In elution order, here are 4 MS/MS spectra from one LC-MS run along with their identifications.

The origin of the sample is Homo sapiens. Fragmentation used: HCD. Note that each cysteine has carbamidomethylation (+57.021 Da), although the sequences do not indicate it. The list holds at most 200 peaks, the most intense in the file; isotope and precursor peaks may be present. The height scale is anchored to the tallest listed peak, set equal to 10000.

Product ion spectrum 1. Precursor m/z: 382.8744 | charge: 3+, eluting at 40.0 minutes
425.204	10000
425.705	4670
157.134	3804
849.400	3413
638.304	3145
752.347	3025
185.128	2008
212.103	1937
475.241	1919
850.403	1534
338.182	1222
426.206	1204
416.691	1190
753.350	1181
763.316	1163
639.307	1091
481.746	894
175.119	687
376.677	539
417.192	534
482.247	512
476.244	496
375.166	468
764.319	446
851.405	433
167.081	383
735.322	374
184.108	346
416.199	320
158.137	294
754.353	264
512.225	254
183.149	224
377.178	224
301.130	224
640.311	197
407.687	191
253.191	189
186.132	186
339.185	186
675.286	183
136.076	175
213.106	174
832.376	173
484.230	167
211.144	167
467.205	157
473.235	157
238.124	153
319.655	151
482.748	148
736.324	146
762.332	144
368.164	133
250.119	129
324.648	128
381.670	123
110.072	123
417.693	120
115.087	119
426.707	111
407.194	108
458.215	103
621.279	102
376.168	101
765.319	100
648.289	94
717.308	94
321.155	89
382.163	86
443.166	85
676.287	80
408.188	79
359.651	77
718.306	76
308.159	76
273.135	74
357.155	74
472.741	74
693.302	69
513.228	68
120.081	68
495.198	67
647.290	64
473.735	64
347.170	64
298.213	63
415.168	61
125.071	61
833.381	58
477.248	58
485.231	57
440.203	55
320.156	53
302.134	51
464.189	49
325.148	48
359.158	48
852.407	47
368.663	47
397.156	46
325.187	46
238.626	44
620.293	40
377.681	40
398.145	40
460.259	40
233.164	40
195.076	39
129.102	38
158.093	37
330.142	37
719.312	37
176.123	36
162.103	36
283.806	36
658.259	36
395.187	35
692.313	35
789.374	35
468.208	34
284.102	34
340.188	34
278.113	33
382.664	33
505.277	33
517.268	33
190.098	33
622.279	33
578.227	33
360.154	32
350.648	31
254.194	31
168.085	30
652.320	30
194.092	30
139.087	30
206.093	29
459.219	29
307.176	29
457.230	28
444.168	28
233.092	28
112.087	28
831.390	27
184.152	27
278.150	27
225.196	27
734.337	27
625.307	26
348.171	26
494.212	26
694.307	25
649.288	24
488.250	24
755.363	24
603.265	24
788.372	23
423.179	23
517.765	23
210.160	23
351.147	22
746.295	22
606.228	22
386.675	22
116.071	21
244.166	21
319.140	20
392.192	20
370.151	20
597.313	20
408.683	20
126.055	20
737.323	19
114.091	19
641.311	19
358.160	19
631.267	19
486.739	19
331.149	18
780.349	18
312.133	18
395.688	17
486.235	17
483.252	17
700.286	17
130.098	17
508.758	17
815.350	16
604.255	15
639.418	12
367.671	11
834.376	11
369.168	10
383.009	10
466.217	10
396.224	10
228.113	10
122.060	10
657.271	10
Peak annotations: y1+ = 175.119 | y2+ = 338.182 | y3+ = 475.241 | y3++ = 238.124 | y4+ = 638.304 | y4++ = 319.655 | y5+ = 752.347 | y5++ = 376.677 | y6+ = 849.400 | y6++ = 425.204 | y6+++ = 283.806 | y7++ = 481.746 | y8++ = 517.268 | b2+ = 185.128 | b3+ = 298.213 | y1-NH3+ = 158.093 | y2-NH3+ = 321.155 | y3-H2O+ = 457.230 | y3-NH3+ = 458.215 | y4-H2O+ = 620.293 | y4-NH3+ = 621.279 | y5-NH3+ = 735.322 | y5-NH3++ = 368.164 | y6-NH3+ = 832.376 | y6-NH3++ = 416.691 | y7-NH3++ = 473.235 | a2+ = 157.134 | internal IP-CO = 183.149 | internal PN-CO = 184.108 | internal IP = 211.144 | internal PN = 212.103 | internal NY-CO = 250.119 | internal YH-CO = 273.135 | internal NY = 278.113 | internal YH = 301.130 | internal IPN = 325.187 | internal PNY = 375.166 | internal AIPN = 396.224 | internal YHY = 464.189 | internal IPNY = 488.250 | internal PNYH = 512.225 | internal PNYHY = 675.286 | H immonium = 110.072 | R-NH3 immonium = 112.087 | Y immonium = 136.076 | a2+ M+1 = 158.137 | y1+ M+1 = 176.123 | internal IP-CO M+1 = 184.152 | b2+ M+1 = 186.132 | internal PN M+1 = 213.106 | y3++ M+1 = 238.626 | internal YH M+1 = 302.134 | y4++ M+1 = 320.156 | y2+ M+1 = 339.185 | y2+ M+2 = 340.188 | y5-NH3++ M+1 = 368.663 | y5-NH3++ M+2 = 369.168 | internal PNY M+1 = 376.168 | y5++ M+1 = 377.178 | y5++ M+2 = 377.681 | y6-NH3++ M+1 = 417.192 | y6-NH3++ M+2 = 417.693 | y6++ M+1 = 425.705 | y6++ M+2 = 426.206 | y6++ M+3 = 426.707 | y3-NH3+ M+1 = 459.219 | y7-NH3++ M+1 = 473.735 | y3+ M+1 = 476.244 | y3+ M+2 = 477.248 | y7++ M+1 = 482.247 | y7++ M+2 = 482.748 | y7++ M+3 = 483.252 | internal PNYH M+1 = 513.228 | y8++ M+1 = 517.765 | y4-NH3+ M+1 = 622.279 | y4+ M+1 = 639.307 | y4+ M+2 = 640.311 | y4+ M+3 = 641.311 | internal PNYHY M+1 = 676.287 | y5-NH3+ M+1 = 736.324 | y5-NH3+ M+2 = 737.323 | y5+ M+1 = 753.350 | y5+ M+2 = 754.353 | y5+ M+3 = 755.363 | y6-NH3+ M+1 = 833.381 | y6+ M+1 = 850.403 | y6+ M+2 = 851.405 | y6+ M+3 = 852.407
Peptide call: LAIPNYHYR (confidence 99%)
Calculated mass: 1145.5982 Da
Residues the ladder does not order: none

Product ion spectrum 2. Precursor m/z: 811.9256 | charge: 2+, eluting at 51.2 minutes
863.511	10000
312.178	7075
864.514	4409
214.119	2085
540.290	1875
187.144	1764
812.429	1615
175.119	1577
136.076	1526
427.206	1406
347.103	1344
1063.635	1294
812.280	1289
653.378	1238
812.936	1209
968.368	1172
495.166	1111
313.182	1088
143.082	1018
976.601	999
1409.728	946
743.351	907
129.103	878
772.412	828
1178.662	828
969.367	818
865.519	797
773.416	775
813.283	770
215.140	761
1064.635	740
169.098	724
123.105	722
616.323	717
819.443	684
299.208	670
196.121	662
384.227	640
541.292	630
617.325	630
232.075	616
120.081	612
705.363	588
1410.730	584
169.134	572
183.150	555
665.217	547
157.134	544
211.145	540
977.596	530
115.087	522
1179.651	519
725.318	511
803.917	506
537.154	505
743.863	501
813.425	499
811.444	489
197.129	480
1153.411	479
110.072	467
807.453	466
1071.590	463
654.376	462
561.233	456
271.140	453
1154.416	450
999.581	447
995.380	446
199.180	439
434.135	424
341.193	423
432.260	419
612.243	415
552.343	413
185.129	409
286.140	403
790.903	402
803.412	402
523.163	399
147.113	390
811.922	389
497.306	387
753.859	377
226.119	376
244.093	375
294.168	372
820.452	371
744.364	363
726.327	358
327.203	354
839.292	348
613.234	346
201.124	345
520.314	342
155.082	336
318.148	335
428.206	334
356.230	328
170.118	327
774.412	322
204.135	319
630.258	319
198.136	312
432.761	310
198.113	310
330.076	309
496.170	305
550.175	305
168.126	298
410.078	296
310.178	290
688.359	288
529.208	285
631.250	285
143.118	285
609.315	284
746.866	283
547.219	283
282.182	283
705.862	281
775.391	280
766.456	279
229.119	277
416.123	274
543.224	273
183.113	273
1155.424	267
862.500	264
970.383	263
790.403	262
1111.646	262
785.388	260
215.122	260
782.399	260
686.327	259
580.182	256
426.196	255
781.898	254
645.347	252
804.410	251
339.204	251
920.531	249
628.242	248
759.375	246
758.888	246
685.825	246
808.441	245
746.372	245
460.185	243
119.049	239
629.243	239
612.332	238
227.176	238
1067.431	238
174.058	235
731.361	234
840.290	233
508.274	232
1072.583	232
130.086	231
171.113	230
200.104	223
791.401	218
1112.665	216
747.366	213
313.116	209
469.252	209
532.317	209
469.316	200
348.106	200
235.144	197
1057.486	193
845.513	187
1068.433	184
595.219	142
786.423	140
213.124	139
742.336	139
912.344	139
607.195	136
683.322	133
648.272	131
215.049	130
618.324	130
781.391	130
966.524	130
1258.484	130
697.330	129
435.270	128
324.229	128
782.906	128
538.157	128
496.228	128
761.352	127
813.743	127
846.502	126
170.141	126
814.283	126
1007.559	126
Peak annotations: y1+ = 175.119 | y2+ = 312.178 | y3+ = 427.206 | y4+ = 540.290 | y5+ = 653.378 | y6+ = 766.456 | y7+ = 863.511 | y7++ = 432.260 | y8+ = 976.601 | y9+ = 1063.635 | y9++ = 532.317 | y10+ = 1178.662 | y2-H2O+ = 294.168 | y11-NH3++ = 645.347 | a1+ = 129.103 | prec-NH3++ = 803.412 | prec++ = 811.922 | internal LPL = 324.229 | internal PLLLD = 552.343 | H immonium = 110.072 | y2+ M+1 = 313.182 | y3+ M+1 = 428.206 | y7++ M+1 = 432.761 | y4+ M+1 = 541.292 | y5+ M+1 = 654.376 | prec-NH3++ M+1 = 803.917 | y7+ M+1 = 864.514 | y7+ M+2 = 865.519 | y9+ M+1 = 1064.635
Peptide call: [Carbamyl]-ICQDSLPLLLDHR (confidence 90%)
Calculated mass: 1621.8246 Da
Residues the ladder does not order: I1-Q3

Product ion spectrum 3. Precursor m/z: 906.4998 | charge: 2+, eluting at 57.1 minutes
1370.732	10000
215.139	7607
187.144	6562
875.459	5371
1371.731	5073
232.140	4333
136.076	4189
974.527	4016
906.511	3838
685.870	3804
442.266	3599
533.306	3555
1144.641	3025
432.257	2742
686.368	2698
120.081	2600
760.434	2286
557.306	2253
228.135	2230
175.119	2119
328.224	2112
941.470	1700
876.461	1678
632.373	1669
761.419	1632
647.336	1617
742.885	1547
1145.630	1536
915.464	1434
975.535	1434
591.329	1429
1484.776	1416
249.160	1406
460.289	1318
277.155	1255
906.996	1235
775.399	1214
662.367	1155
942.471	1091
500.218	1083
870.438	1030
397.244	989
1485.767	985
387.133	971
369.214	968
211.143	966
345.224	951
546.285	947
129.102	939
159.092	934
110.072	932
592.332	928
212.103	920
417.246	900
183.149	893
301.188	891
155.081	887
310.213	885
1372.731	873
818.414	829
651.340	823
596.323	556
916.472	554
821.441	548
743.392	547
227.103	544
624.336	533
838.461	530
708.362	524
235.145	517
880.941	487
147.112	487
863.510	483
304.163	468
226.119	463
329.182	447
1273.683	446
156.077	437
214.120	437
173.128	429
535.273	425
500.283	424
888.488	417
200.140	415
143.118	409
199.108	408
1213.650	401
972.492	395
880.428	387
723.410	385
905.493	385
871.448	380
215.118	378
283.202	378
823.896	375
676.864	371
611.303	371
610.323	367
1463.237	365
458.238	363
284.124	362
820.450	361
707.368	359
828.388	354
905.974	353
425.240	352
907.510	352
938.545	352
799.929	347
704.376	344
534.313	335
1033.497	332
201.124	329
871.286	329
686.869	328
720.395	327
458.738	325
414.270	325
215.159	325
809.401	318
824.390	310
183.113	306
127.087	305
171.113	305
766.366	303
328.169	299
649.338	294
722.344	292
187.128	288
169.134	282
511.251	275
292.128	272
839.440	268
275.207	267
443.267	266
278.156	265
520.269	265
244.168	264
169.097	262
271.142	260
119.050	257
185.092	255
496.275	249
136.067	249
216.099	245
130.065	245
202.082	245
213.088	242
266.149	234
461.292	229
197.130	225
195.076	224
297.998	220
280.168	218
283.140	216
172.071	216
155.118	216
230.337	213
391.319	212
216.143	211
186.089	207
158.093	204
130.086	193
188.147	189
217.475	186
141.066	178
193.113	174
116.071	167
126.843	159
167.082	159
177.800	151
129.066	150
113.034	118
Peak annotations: y1+ = 175.119 | y2+ = 232.140 | y3+ = 345.224 | y4+ = 432.257 | y5+ = 533.306 | y6+ = 632.373 | y7+ = 760.434 | y8+ = 875.459 | y9+ = 974.527 | y11+ = 1144.641 | y12+ = 1273.683 | y13+ = 1370.732 | y13++ = 685.870 | y14+ = 1484.776 | y14++ = 742.885 | b2+ = 215.139 | b3+ = 328.224 | b4+ = 442.266 | b8+ = 838.461 | y1-NH3+ = 158.093 | y13-H2O++ = 676.864 | b2-H2O+ = 197.130 | b3-H2O+ = 310.213 | b4-NH3+ = 425.240 | b6-NH3+ = 651.340 | b7-H2O+ = 707.368 | b7-NH3+ = 708.362 | b8-H2O+ = 820.450 | b8-NH3+ = 821.441 | a2+ = 187.144 | a4+ = 414.270 | internal GL-CO = 143.118 | internal GL = 171.113 | internal VT-CO = 173.128 | internal VT-H2O = 183.113 | internal PE-CO = 199.108 | internal LN-CO = 200.140 | internal VT = 201.124 | internal NP = 212.103 | internal PE = 227.103 | internal LN = 228.135 | internal PEG = 284.124 | internal QVT = 329.182 | internal PEGLV = 496.275 | internal PEGLVD = 611.303 | a2+ M+1 = 188.147 | b2+ M+1 = 216.143 | b4+ M+1 = 443.267 | y5+ M+1 = 534.313 | y13++ M+1 = 686.368 | y13++ M+2 = 686.869 | y14++ M+1 = 743.392 | y8+ M+1 = 876.461 | y9+ M+1 = 975.535 | y13+ M+1 = 1371.731 | y13+ M+2 = 1372.731 | y14+ M+1 = 1485.767
Peptide call: TLLNPEGLVDQVTSIGR (confidence 99%)
Calculated mass: 1810.9789 Da
Residues the ladder does not order: T1-L2, G7-L8

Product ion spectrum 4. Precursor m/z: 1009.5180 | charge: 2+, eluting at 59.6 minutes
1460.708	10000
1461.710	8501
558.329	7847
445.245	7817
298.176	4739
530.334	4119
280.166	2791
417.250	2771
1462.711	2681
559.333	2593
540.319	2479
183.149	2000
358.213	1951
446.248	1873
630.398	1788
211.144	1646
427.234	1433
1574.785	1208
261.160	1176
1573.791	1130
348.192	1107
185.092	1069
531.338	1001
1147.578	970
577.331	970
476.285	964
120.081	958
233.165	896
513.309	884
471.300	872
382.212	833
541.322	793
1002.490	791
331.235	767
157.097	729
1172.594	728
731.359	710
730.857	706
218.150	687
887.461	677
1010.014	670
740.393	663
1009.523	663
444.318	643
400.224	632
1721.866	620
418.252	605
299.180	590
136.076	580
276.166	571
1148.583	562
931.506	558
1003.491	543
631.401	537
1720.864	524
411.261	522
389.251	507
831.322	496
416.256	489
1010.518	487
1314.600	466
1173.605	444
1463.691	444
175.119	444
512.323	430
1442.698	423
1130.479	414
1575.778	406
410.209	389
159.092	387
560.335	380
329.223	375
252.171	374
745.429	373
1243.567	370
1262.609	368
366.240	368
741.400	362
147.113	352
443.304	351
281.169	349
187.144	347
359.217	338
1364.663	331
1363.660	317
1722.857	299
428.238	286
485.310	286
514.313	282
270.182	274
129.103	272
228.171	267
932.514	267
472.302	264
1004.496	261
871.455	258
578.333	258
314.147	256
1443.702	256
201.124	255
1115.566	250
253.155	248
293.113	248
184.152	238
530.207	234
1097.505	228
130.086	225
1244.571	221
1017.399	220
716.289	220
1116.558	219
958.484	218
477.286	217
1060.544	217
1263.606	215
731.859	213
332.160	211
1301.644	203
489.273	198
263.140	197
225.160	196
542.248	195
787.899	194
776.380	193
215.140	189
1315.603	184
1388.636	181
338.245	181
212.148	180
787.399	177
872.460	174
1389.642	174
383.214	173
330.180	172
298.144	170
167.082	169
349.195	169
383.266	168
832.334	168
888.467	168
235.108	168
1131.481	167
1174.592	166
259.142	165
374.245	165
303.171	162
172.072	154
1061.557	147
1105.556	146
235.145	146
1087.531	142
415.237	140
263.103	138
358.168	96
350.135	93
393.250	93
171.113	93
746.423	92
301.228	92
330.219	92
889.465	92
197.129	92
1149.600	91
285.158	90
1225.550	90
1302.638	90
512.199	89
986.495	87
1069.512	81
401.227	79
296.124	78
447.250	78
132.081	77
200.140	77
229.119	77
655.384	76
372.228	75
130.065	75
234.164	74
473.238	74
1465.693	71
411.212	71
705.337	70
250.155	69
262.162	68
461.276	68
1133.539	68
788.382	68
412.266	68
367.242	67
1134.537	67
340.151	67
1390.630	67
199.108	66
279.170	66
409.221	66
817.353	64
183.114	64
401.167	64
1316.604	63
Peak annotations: y1+ = 147.113 | y2+ = 218.150 | y3+ = 331.235 | y4+ = 444.318 | y5+ = 630.398 | y6+ = 745.429 | y7+ = 931.506 | y8+ = 1060.544 | y9+ = 1147.578 | y10+ = 1262.609 | y11+ = 1363.660 | y12+ = 1460.708 | y12++ = 730.857 | y13+ = 1573.791 | y13++ = 787.399 | y14+ = 1720.864 | b2+ = 185.092 | b3+ = 298.176 | b4+ = 445.245 | b5+ = 558.329 | b6+ = 655.384 | b8+ = 871.455 | b9+ = 958.484 | b10+ = 1087.531 | b12+ = 1388.636 | y1-H2O+ = 129.103 | y1-NH3+ = 130.086 | y2-H2O+ = 200.140 | y2-NH3+ = 201.124 | y12-H2O+ = 1442.698 | b2-H2O+ = 167.082 | b3-H2O+ = 280.166 | b4-H2O+ = 427.234 | b5-H2O+ = 540.319 | b10-H2O+ = 1069.512 | a2+ = 157.097 | a3+ = 270.182 | a4+ = 417.250 | a5+ = 530.334 | prec++ = 1009.523 | internal PT-CO = 171.113 | internal PI-CO = 183.149 | internal PT = 199.108 | internal PI = 211.144 | internal IF-CO = 233.165 | internal IF = 261.160 | internal PIF = 358.213 | internal IFL = 374.245 | internal PTDS = 401.167 | internal PIFL = 471.300 | internal PTDSE = 530.207 | internal PTDSEW = 716.289 | F immonium = 120.081 | W immonium = 159.092 | internal PI-CO M+1 = 184.152 | internal PI M+1 = 212.148 | internal IF M+1 = 262.162 | b3-H2O+ M+1 = 281.169 | b3+ M+1 = 299.180 | internal PIF M+1 = 359.217 | a4+ M+1 = 418.252 | b4-H2O+ M+1 = 428.238 | b4+ M+1 = 446.248 | b4+ M+2 = 447.250 | internal PIFL M+1 = 472.302 | a5+ M+1 = 531.338 | b5-H2O+ M+1 = 541.322 | b5+ M+1 = 559.333 | b5+ M+2 = 560.335 | y5+ M+1 = 631.401 | y12++ M+1 = 731.359 | y12++ M+2 = 731.859 | y13++ M+1 = 787.899 | b8+ M+1 = 872.460 | y7+ M+1 = 932.514 | y9+ M+1 = 1148.583 | y10+ M+1 = 1263.606 | y11+ M+1 = 1364.663 | b12+ M+1 = 1389.642 | y12-H2O+ M+1 = 1443.702 | y12+ M+1 = 1461.710 | y12+ M+2 = 1462.711 | y13+ M+1 = 1574.785 | y13+ M+2 = 1575.778 | y14+ M+1 = 1721.866 | y14+ M+2 = 1722.857
Peptide call: SPIFLPTDSEWDWLLAK (confidence 99%)
Calculated mass: 2017.0197 Da
Residues the ladder does not order: S1-P2